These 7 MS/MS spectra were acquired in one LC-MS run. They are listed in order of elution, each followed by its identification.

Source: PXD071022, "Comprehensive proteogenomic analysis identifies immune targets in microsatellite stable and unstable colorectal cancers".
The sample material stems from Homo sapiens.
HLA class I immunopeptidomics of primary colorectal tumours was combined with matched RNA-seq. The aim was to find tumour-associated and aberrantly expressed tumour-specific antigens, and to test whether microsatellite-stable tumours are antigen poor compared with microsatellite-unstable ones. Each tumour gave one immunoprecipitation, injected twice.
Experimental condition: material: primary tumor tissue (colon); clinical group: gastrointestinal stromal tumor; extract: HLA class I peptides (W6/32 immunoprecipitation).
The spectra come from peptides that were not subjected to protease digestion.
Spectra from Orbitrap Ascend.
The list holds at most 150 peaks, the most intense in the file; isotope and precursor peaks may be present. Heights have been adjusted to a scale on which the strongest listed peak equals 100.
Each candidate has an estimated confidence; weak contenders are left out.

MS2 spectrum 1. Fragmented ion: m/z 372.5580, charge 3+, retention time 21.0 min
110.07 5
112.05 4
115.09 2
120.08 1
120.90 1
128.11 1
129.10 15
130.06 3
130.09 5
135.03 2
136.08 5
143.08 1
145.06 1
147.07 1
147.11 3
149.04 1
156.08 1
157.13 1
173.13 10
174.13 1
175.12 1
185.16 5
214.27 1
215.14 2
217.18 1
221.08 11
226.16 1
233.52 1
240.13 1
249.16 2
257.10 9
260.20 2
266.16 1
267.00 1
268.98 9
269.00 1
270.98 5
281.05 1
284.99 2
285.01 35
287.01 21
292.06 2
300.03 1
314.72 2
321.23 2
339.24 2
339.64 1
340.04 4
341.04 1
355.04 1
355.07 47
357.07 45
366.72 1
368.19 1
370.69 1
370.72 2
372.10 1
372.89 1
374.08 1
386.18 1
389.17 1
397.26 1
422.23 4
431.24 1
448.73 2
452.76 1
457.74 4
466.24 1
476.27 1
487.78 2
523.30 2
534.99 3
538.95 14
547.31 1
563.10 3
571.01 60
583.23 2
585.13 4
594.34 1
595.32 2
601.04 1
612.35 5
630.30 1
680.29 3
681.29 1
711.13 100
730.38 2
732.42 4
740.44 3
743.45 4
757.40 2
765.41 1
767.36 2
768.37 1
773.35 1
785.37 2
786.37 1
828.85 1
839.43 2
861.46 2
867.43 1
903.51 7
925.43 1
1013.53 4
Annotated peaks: 147.11: y1 +K; 260.20: y2 +I; 397.26: y3 +H; 612.35: y5 +NT; 740.44: y6 +K; 370.72: y6++; 903.51: y7 +Y; 129.10: y1-H2O; 130.09: y1-NH3; 594.34: y5-H2O; 595.32: y5-NH3; 839.43: b7-NH3; 476.27: b8-H2O++; 185.16: a2; 110.07: immonium H; 136.08: immonium Y
Best candidate: VIYKNTHIK
How sure: 90%
Other contenders: none close
Molecular formula: C52H86N14O13
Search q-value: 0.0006
Order not shown by the fragments: V1-I2, N5-T6

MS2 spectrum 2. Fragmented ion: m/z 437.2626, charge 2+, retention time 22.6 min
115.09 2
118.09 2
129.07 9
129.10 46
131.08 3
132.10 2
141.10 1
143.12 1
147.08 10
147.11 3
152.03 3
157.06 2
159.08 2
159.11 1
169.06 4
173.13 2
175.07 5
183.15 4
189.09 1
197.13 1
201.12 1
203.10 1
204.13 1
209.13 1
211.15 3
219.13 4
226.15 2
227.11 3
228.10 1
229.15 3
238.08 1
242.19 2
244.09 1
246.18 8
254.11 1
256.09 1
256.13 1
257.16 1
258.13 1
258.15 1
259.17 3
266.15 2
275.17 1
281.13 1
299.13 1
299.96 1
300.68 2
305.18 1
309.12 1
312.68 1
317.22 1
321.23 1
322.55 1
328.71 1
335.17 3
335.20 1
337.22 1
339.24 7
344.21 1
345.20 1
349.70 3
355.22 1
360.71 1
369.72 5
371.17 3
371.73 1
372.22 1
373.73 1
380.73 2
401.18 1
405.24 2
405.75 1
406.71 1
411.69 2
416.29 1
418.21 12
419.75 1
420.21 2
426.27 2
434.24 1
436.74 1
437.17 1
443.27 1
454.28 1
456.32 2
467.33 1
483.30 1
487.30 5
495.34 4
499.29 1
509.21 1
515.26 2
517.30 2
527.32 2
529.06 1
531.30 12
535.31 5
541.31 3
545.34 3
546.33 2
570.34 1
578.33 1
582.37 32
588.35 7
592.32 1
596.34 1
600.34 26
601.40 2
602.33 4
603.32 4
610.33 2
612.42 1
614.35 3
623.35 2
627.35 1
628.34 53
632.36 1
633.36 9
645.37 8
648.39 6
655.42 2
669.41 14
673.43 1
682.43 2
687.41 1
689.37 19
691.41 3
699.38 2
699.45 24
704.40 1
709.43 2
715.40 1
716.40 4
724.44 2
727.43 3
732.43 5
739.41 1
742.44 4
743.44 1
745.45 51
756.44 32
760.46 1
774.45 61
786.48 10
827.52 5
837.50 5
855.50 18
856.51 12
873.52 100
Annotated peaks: 118.09: y1 +V; 246.18: y2 +K; 456.32: y4 +PL; 612.42: y5 +R; 699.45: y6 +S; 786.48: y7 +S; 175.07: b2 +SS; 418.21: b4 +SR; 515.26: b5 +P; 258.13: b5++; 628.34: b6 +L; 756.44: b7 +K; 229.15: y2-NH3; 682.43: y6-NH3; 157.06: b2-H2O; 244.09: b3-H2O; 401.18: b4-NH3; 610.33: b6-H2O; 739.41: b7-NH3; 369.72: b7-H2O++; 147.08: a2; 600.34: a6; 873.52: precursor; 339.24: PLK internal; 454.28: SRPL internal; 495.34: RPLK internal
Best candidate: SSSRPLKV
How sure: 99%
Other contenders: none close
Molecular formula: C37H68N12O12
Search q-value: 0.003
Order not shown by the fragments: none

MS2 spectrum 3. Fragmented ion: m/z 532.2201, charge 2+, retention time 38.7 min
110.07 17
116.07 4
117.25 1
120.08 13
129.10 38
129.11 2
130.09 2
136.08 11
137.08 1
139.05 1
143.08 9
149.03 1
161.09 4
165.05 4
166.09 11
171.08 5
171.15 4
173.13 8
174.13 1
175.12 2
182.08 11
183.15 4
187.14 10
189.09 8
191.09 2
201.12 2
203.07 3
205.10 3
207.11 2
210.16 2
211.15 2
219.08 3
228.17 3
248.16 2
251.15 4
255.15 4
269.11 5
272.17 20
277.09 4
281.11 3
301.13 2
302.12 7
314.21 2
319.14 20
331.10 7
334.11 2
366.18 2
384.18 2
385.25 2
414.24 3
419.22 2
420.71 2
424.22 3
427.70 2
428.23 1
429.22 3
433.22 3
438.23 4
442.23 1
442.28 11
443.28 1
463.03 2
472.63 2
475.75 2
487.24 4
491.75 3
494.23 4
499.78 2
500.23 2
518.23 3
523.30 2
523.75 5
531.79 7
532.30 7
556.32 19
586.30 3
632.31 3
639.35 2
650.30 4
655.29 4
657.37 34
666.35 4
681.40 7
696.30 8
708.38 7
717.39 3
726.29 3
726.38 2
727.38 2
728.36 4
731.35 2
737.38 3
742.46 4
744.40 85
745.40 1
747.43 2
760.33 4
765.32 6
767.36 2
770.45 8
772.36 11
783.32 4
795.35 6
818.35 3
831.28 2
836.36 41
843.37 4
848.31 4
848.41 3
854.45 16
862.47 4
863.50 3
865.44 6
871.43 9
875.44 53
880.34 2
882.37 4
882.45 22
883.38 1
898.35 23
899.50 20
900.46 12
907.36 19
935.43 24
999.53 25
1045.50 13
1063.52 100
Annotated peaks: 166.09: y1 +F; 281.11: y2 +D; 251.15: b2 +HL; 366.18: b3 +D; 494.23: b4 +Q; 696.30: b6 +SD; 783.32: b7 +S; 898.35: b8 +D; 765.32: b7-H2O; 880.34: b8-H2O; 110.07: immonium H; 120.08: immonium F
Best candidate: HLDQSDSDF
How sure: 90%
Other contenders: none close
Molecular formula: C44H62N12O19
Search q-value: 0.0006
Order not shown by the fragments: H1-L2, S5-D6
Likely also present: KVADM[+15.9949]ALHY/2 at m/z 532.26, with 182.08: y1; 228.17: b2; 319.14: y2; 414.24: b4; 632.31: b6; 650.30: y5; 745.40: b7; 836.36: y7; 882.45: b8; 935.43: y8

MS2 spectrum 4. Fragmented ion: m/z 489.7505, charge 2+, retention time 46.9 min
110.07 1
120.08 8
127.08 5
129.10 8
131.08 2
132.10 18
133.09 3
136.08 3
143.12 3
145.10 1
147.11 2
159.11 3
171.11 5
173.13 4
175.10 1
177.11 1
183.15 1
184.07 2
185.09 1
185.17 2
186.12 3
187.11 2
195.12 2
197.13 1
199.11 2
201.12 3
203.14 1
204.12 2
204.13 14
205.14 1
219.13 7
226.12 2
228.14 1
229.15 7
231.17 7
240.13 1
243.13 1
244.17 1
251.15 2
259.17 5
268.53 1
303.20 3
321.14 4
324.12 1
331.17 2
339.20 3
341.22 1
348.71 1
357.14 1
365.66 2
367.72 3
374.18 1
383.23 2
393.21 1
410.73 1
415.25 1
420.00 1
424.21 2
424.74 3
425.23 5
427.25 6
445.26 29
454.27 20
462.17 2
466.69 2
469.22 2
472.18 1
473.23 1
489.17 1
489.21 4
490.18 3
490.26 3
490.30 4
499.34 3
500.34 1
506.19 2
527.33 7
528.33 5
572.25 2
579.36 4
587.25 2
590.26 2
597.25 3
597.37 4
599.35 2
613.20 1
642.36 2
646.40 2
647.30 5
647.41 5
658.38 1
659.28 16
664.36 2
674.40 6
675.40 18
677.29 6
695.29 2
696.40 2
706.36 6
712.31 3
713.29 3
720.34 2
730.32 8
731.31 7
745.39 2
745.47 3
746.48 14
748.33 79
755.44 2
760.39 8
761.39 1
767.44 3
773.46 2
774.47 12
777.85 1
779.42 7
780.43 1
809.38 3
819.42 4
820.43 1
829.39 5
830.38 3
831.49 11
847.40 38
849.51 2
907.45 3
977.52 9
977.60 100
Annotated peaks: 132.10: y1 +L; 231.17: y2 +V; 374.18: b3 +KNM; 590.26: b5 +DT; 677.29: b6 +S; 748.33: b7 +A; 847.40: b8 +V; 226.12: b2-NH3; 572.25: b5-H2O; 659.28: b6-H2O; 730.32: b7-H2O; 731.31: b7-NH3; 365.66: b7-H2O++; 829.39: b8-H2O; 720.34: a7; 462.17: NMDT internal
Best candidate: KNMDTSAVL
How sure: 99%
Other contenders: none close
Molecular formula: C40H71N11O15S
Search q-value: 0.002
Order not shown by the fragments: K1-M3, D4-T5

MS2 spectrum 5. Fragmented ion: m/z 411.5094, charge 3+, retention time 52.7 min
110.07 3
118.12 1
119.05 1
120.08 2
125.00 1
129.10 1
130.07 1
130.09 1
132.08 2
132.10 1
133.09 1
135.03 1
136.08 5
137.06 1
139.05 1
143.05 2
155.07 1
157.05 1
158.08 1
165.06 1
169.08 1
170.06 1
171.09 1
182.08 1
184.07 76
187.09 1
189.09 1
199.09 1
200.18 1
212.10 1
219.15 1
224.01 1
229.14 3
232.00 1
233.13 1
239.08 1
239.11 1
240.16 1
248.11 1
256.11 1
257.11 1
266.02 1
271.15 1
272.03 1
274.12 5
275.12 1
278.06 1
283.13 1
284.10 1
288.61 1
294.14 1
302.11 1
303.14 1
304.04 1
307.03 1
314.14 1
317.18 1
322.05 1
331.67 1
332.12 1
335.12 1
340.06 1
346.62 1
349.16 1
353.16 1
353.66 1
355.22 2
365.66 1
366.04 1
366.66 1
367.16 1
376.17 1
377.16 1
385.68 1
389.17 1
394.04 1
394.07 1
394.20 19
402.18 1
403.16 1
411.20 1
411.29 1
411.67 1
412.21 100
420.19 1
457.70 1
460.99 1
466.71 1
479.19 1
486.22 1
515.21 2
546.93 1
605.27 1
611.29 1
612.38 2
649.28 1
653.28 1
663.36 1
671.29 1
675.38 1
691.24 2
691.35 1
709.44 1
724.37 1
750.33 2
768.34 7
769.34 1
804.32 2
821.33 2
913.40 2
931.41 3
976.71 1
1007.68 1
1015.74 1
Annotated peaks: 182.08: y1 +Y; 283.13: y2 +T; 420.19: y3 +H; 671.29: y5 +NH; 768.34: y6 +P; 931.41: y7 +Y; 302.11: b2 +DW; 402.18: y3-H2O; 653.28: y5-H2O; 750.33: y6-H2O; 913.40: y7-H2O; 284.10: b2-H2O; 274.12: a2; 349.16: PNH internal; 376.17: HHT internal; 389.17: NHH internal; 486.22: PNHH internal; 110.07: immonium H; 136.08: immonium Y; 275.12: a2 M+1; 769.34: y6 M+1
Best candidate: DWYPNHHTY
How sure: 99%
Other contenders: none close
Molecular formula: C58H69N15O16
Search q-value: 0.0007
Order not shown by the fragments: D1-W2, N5-H6

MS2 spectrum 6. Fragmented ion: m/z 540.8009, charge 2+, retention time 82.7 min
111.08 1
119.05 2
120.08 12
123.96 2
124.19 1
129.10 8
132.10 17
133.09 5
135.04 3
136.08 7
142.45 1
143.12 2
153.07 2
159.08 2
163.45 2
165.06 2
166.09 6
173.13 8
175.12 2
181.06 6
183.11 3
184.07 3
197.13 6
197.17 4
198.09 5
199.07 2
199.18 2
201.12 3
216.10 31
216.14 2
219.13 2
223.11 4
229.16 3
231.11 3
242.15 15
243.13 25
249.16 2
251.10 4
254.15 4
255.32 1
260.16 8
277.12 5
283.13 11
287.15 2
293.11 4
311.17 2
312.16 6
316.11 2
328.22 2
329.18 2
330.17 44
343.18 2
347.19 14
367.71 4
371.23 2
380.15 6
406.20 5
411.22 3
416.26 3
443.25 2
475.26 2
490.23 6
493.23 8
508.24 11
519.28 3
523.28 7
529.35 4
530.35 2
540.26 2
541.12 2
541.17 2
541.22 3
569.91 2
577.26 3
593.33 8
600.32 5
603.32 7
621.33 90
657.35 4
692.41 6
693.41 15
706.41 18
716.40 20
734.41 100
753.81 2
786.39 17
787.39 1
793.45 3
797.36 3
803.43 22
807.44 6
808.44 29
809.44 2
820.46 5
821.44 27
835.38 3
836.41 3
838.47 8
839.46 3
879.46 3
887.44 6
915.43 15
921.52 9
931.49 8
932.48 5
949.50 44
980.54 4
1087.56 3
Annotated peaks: 132.10: y1 +L; 260.16: y2 +Q; 347.19: y3 +S; 216.14: b2 +KS; 508.24: b4 +YE; 621.33: b5 +L; 734.41: b6 +I; 367.71: b6++; 821.44: b7 +S; 411.22: b7++; 949.50: b8 +Q; 475.26: b8++; 242.15: y2-H2O; 243.13: y2-NH3; 329.18: y3-H2O; 330.17: y3-NH3; 443.25: y4-NH3; 490.23: b4-H2O; 603.32: b5-H2O; 716.40: b6-H2O; 803.43: b7-H2O; 931.49: b8-H2O; 932.48: b8-NH3; 593.33: a5; 706.41: a6; 793.45: a7; 173.13: IS-CO internal; 183.11: IS-H2O internal; 198.09: SQ-H2O internal; 201.12: IS internal; 216.10: SQ internal; 223.11: SY-CO internal; 251.10: SY internal; 293.11: YE internal; 380.15: SYE internal; 406.20: YEL internal; 493.23: SYEL internal; 519.28: YELI internal; 136.08: immonium Y
Best candidate: KSYELISQL
How sure: 99%
Other contenders: none close
Molecular formula: C49H81N11O16
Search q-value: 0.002
Order not shown by the fragments: K1-S2, Y3-E4

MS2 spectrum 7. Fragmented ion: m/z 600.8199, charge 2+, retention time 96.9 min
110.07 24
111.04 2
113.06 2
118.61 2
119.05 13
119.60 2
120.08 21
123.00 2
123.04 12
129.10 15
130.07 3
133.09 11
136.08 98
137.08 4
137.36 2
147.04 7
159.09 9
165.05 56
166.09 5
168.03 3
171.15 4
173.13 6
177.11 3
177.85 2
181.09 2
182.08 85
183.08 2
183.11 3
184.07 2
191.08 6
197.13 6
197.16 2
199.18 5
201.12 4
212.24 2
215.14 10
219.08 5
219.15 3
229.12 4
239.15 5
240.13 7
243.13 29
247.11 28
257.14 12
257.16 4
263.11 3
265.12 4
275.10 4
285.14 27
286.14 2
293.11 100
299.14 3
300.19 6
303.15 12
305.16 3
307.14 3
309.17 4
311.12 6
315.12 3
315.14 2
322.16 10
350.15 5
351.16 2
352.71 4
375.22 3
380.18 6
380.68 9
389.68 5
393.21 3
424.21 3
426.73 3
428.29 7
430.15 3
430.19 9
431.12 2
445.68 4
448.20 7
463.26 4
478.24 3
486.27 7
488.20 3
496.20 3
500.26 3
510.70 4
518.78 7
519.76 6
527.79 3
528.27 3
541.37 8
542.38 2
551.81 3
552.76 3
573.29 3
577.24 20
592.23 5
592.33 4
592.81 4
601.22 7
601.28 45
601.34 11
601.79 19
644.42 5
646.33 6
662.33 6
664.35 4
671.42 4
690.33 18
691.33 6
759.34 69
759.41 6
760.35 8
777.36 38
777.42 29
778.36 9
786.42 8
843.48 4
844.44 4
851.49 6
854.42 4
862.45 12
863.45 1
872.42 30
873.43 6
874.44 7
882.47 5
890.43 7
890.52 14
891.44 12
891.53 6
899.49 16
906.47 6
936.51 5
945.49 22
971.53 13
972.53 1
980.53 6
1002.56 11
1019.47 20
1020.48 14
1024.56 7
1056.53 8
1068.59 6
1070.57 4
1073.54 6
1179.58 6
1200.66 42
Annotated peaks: 182.08: y1 +Y; 311.12: y2 +E; 424.21: y3 +L; 851.49: y7; 350.15: b2 +YW; 478.24: b3 +K; 664.35: b5 +SV; 777.42: b6 +I; 890.52: b7 +L; 293.11: y2-H2O; 646.33: b5-H2O; 759.41: b6-H2O; 322.16: a2; 300.19: SVI internal; 428.29: KSVI internal; 136.08: immonium Y; 159.09: immonium W; 137.08: immonium Y M+1; 183.08: y1 M+1
Best candidate: YWKSVILEY
How sure: 99%
Other contenders: none close
Molecular formula: C60H85N11O15
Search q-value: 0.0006
Order not shown by the fragments: Y1-W2, S4-V5
Likely also present: HFYELSLEY/2 at m/z 600.78, with 285.14: b2; 448.20: b3; 577.24: b4; 690.33: b5; 777.36: b6